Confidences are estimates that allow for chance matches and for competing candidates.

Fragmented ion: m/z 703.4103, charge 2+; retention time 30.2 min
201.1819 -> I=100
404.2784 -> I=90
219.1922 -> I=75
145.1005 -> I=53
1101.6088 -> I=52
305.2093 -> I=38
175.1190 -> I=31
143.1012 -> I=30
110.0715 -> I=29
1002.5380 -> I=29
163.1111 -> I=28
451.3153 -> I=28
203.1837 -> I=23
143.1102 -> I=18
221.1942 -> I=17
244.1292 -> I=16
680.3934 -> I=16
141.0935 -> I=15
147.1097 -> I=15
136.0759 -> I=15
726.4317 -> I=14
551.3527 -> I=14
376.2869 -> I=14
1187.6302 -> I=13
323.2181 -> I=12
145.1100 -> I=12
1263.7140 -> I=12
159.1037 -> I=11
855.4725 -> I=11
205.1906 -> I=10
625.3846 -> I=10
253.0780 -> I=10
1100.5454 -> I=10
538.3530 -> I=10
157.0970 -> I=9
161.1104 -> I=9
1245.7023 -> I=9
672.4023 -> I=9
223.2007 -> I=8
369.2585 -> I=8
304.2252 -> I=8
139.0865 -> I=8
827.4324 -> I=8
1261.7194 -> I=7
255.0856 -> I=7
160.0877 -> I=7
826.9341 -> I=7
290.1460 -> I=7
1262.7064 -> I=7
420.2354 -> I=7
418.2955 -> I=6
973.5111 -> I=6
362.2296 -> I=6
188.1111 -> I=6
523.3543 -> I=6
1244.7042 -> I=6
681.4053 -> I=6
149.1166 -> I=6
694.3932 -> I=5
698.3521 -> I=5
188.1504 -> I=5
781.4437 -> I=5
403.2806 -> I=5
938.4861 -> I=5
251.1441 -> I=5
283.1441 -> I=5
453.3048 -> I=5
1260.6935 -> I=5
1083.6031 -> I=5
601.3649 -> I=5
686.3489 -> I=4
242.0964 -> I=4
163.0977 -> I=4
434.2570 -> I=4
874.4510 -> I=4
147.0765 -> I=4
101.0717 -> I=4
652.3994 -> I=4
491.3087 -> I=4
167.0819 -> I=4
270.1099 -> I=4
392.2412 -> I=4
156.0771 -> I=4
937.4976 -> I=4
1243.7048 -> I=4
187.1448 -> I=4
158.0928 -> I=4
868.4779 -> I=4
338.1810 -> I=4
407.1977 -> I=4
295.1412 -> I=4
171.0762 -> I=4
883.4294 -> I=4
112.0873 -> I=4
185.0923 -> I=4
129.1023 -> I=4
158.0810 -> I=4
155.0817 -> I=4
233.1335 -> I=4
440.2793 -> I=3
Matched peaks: 404.2784 b1, 1002.5380 y6, 451.3153 y1, 680.3934 b3, 726.4317 y4, 551.3527 b2, 376.2869 a1, 855.4725 y5, 625.3846 y3, 538.3530 y2, 523.3543 a2, 781.4437 b4, 652.3994 a3, 937.4976 b6-H2O, 868.4779 b5
Hits:
1) [+304.2054]-VFETSSK[+304.2054] [secure]
Formula: C49[13C]14H104N14[15N]2O19 | Calculated monoisotopic mass: 1404.8074 Da | Error: -1.0 ppm | Explained intensity: 21% | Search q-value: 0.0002 | Protein: Putative ras-related protein Rab-24 (C7M84_017024, A0A3R7SKS6) | Measured neutral mass: 1404.806 Da

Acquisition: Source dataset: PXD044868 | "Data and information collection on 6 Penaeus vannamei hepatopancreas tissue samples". Sample organism: Penaeus vannamei. Proteins were proteolysed with trypsin. The measurements were made on Q Exactive HF.